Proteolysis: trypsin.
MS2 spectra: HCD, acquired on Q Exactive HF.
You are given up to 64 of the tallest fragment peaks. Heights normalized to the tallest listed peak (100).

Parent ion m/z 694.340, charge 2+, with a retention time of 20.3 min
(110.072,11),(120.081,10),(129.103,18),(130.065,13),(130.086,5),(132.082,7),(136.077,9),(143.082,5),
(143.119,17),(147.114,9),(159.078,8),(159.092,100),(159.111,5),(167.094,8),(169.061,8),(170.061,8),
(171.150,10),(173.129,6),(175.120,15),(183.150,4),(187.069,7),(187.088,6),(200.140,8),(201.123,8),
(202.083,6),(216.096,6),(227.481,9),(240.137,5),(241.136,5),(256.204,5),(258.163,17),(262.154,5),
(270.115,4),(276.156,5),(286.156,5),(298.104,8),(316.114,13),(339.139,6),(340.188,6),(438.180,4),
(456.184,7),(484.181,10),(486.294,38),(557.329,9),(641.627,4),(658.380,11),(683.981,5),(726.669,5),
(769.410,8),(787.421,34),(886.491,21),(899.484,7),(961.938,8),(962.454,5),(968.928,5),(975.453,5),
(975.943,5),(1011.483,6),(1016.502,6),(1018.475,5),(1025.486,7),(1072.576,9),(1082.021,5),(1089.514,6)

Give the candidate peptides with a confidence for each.
EGEWVETAPLEK
Confidence: 0.99

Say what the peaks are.
159.092	imm. W
486.294	y4
787.421	y7
886.491	y8
129.103	y1-H2O
258.163	int. WV-CO
316.114	b3
658.380	y6
484.181	b4-H2O
147.114	y1
1072.576	y9
557.329	y5
769.410	y7-H2O
169.061	b2-H2O
298.104	b3-H2O
159.078	a2
187.069	b2
340.188	int. PLE
286.156	int. WV
276.156	y2
130.086	y1-NH3

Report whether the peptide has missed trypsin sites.
No.

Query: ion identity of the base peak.
m/z 159.092 corresponds to imm. W, i.e. the immonium ion of tryptophan.